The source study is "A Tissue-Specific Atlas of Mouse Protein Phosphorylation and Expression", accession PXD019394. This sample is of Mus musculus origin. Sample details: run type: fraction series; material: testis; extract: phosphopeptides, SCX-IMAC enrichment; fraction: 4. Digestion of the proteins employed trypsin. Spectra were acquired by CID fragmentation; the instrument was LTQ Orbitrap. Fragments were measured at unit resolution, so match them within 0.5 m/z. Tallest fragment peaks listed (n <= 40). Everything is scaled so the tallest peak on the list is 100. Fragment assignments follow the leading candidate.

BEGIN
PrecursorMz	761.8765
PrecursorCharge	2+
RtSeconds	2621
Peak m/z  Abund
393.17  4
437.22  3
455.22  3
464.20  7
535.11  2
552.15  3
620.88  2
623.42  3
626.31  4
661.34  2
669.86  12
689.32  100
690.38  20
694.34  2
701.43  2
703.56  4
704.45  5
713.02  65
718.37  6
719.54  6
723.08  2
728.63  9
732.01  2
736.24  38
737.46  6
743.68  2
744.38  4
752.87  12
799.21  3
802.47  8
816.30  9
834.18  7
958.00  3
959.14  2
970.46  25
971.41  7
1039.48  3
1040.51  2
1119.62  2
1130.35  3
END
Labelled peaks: 393.17 y3+ +FAR, 464.20 y4+ +A, 689.32 y6+ +PQ, 802.47 y7+ +L, 437.22 y8++ +A, 970.46 y9+ +P, 626.31 y11++ +NS[Phospho], 669.86 y12++ +S, 834.18 b8+, 1130.35 b11+ +PQA, 1039.48 y10-H3PO4+, 620.88 y12-H3PO4++, 455.22 b5-H3PO4+, 535.11 b5-H2O+, 552.15 b6-H3PO4+, 736.24 b8-H3PO4+, 816.30 b8-H2O+, 713.02 precursor-H3PO4++, 752.87 precursor-H2O++, 690.38 y6+ isotope, 971.41 y9+ isotope, 1040.51 y10-H3PO4+ isotope
Plausible peptides:
1) LASNS[Phospho]PALPQAFAR - 95%
Mods: phosphorylation on S5 | Monoisotopic mass: 1521.7341 Da | Precursor error: +2.9 ppm | Explained intensity: 83% | Bond coverage: 8 of 13 | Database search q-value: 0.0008 | From protein: 26S proteasome non-ATPase regulatory subunit 9 (Psmd9, Q3THC1) | Residues: 124-137 | Protein's organism: Mus musculus | Measured neutral mass: 1521.738 Da